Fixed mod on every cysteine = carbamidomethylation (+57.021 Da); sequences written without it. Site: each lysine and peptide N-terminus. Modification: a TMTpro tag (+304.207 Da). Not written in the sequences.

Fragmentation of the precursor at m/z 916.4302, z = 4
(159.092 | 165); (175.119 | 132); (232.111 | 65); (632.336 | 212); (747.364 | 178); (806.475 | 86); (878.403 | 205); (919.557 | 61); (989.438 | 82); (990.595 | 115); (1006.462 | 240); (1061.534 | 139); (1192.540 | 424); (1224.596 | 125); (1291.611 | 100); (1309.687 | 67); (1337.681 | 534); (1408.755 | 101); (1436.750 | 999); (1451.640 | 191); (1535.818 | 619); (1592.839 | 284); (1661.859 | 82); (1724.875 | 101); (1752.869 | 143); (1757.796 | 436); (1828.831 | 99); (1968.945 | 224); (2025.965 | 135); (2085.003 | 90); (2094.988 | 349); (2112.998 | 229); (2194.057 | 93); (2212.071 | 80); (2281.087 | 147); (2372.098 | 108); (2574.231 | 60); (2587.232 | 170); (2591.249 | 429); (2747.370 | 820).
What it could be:
1. WRPSDDYLVVGCTDGSVCVWQMDTGALDR (98%)
Chemical formula: C151[13C]7H241N41[15N]2O51S3
Calculated monoisotopic mass: 3661.6924 Da
Precursor error: -0.2 ppm
Matched intensity: 71%
Bonds covered: 18 of 28
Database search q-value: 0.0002
Source protein: WD repeat-containing protein 7 (Wdr7, Q9ERH3)
Position in protein: 568-596
Identified fragments: 159.092 (W immonium) | 175.119 (y1) | 632.336 (y6) | 747.364 (y7) | 878.403 (y8) | 989.438 (y9-NH3) | 1006.462 (y9) | 1061.534 (b6) | 1192.540 (y10) | 1224.596 (b7) | 1291.611 (y11) | 1309.687 (a8) | 1337.681 (b8) | 1408.755 (a9) | 1436.750 (b9) | 1451.640 (y12) | 1535.818 (b10) | 1592.839 (b11) | 1724.875 (a12) | 1752.869 (b12) | 1968.945 (b14) | 2025.965 (b15) | 2085.003 (a16) | 2094.988 (b16-H2O) | 2112.998 (b16) | 2194.057 (b17-H2O) | 2212.071 (b17) | 2372.098 (b18)

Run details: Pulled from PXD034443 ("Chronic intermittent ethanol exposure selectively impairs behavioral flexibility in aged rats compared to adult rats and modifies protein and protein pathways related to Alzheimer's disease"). This sample is of Rattus norvegicus origin. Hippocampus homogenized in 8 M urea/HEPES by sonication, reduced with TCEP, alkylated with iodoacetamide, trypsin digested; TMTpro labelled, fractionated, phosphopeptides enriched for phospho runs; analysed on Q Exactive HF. Recorded for this sample: material: hippocampus; time: young adult (8 weeks old at start); tmt mix: ethanol gavage and water gavage rats; fraction: 23. Proteins were cut into peptides with trypsin. MS instrument: Q Exactive HF.